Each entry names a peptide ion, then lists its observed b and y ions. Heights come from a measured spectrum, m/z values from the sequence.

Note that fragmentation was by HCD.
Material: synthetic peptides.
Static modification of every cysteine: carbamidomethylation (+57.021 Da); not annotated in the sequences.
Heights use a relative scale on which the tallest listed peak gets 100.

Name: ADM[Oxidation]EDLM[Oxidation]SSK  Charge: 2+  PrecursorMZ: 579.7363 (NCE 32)
147.113 <34> <y1>
187.071 <29> <b2>
234.145 <23> <y2>
291.152 <4> <y5++>
321.177 <50> <y3>
334.107 <35> <b3>
463.149 <5> <b4>
468.212 <32> <y4>
486.704 <26> <y8++>
544.218 <10> <y9++>
578.176 <8> <b5>
581.296 <40> <y5>
691.260 <10> <b6>
696.323 <65> <y6>
825.366 <100> <y7>
972.401 <25> <y8>

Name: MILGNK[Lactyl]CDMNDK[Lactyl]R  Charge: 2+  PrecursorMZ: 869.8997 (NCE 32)
175.119 <60> <y1>
245.132 <100> <b2>
358.216 <5> <b3>
375.235 <91> <y2>
415.237 <2> <b4>
490.262 <21> <y3>
604.305 <28> <y4>
691.295 <8> <y10++>
729.396 <10> <b6>
735.345 <29> <y5>
747.837 <3> <y11++>
850.372 <42> <y6>
1135.495 <2> <b9>
1381.583 <19> <y10>

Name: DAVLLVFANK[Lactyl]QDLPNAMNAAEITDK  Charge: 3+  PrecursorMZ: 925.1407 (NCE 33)
147.113 <14> <y1>
187.071 <29> <b2>
262.140 <9> <y2>
286.140 <86> <b3>
363.187 <27> <y3>
399.224 <61> <b4>
476.271 <18> <y4>
512.308 <44> <b5>
572.324 <1> <b10++>
605.314 <15> <y5>
611.376 <18> <b6>
637.806 <27> <y12++>
676.351 <20> <y6>
694.348 <1> <y13++>
747.388 <16> <y7>
750.409 <1> <b13++>
758.445 <5> <b7>
829.482 <4> <b8>
861.431 <29> <y8>
915.949 <1> <y16++>
943.525 <1> <b9>
992.472 <25> <y9>
1063.509 <21> <y10>
1143.641 <8> <b10>
1177.552 <16> <y11>
1274.604 <100> <y12>
1386.726 <2> <b12>
1387.689 <9> <y13>
1502.716 <11> <y14>
1630.774 <3> <y15>

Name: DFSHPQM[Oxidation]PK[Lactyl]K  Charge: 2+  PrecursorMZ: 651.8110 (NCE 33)
147.113 <24> <y1>
263.103 <14> <b2>
347.229 <15> <y2>
350.135 <3> <b3>
408.718 <7> <y6++>
430.174 <4> <b7++>
444.282 <71> <y3>
477.247 <19> <y7++>
487.194 <39> <b4>
520.763 <9> <y8++>
591.317 <15> <y4>
594.298 <6> <y9++>
712.305 <15> <b6>
719.376 <6> <y5>
816.428 <100> <y6>
859.340 <21> <b7>
953.487 <6> <y7>
1040.519 <5> <y8>
1156.509 <6> <b9>

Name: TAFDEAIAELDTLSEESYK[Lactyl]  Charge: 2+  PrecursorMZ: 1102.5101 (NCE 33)
173.092 <75> <b2>
320.160 <8> <b3>
435.187 <40> <b4>
564.230 <25> <b5>
635.267 <45> <b6>
727.314 <41> <y5>
748.351 <13> <b7>
814.346 <100> <y6>
927.431 <30> <y7>
1028.478 <60> <y8>
1143.505 <57> <y9>
1256.589 <50> <y10>
1385.632 <48> <y11>
1456.669 <93> <y12>
1569.753 <28> <y13>
1640.790 <19> <y14>

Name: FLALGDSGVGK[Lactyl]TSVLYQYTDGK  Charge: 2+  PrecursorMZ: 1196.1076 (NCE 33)
147.113 <12> <y1>
204.134 <41> <y2>
261.160 <100> <b2>
319.161 <26> <y3>
332.197 <77> <b3>
420.209 <36> <y4>
583.272 <57> <y5>
711.331 <29> <y6>
874.394 <67> <y7>
987.478 <46> <y8>
1173.579 <19> <y10>
1274.626 <21> <y11>
1531.764 <25> <y13>